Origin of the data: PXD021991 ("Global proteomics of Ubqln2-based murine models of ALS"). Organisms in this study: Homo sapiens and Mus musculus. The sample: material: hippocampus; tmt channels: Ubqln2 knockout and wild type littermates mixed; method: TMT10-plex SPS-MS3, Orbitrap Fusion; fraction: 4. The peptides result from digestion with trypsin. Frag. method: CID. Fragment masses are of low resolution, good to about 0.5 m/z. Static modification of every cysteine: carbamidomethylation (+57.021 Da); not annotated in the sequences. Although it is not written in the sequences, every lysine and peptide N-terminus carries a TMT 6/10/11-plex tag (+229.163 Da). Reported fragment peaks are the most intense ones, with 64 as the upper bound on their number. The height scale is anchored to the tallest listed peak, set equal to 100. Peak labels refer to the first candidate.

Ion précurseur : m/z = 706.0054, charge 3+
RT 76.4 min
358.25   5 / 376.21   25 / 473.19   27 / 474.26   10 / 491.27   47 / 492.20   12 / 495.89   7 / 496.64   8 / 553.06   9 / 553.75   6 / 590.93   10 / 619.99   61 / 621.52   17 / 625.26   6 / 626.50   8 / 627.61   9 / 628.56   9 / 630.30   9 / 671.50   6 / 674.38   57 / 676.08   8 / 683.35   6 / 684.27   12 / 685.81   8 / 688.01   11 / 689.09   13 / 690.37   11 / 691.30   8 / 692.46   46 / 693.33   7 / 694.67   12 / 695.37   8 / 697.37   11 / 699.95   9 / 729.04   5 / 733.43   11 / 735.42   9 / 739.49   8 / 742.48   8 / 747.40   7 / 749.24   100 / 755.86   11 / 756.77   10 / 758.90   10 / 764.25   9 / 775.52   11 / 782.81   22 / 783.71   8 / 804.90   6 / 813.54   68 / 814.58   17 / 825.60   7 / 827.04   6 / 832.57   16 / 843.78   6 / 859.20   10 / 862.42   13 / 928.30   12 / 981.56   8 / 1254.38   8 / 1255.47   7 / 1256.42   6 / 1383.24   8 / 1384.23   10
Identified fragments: 376.21 = y1+; 491.27 = y2+; 733.43 = y4+; 862.42 = y5+; 1254.38 = b9+; 627.61 = b9++; 692.46 = b10++; 749.24 = b11++; 813.54 = b12++; 358.25 = y1-H2O+; 473.19 = y2-H2O+; 683.35 = b10-H2O++; 699.95 = prec-H2O+++; 492.20 = y2+ 13C; 1255.47 = b9+ 13C
Best candidate: TSFDENDSEELEDK
Posterior probability: 90%
Chemical formula: C83[13C]8H140N18[15N]2O37
Monoisotopic mass: 2114.9897 Da
Cleavages seen: 5 of 13
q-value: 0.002
From protein: Eukaryotic translation initiation factor 5B (Eif5b, Q05D44)
Position in protein: 107-120
Taxon: Mus musculus
Measured neutral mass: 2114.994 Da